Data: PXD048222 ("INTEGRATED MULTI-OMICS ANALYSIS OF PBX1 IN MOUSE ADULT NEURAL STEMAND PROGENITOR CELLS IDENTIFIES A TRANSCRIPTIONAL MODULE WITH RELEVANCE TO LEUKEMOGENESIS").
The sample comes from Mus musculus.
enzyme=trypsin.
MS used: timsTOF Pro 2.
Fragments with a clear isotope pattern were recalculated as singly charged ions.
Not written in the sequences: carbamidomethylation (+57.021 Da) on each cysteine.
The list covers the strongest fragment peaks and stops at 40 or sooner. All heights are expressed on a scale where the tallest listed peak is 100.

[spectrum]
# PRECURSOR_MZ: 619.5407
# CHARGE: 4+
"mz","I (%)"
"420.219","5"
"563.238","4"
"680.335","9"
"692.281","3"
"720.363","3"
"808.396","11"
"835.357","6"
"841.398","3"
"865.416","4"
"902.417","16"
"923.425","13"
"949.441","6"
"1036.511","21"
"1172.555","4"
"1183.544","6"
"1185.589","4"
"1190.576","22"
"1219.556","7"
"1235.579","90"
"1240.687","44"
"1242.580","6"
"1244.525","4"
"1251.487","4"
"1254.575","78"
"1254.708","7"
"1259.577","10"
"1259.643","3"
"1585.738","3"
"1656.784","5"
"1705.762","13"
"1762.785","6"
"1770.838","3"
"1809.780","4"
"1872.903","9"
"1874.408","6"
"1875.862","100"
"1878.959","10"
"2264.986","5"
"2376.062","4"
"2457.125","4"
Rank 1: unknown
Neutral mass: 2474.134 Da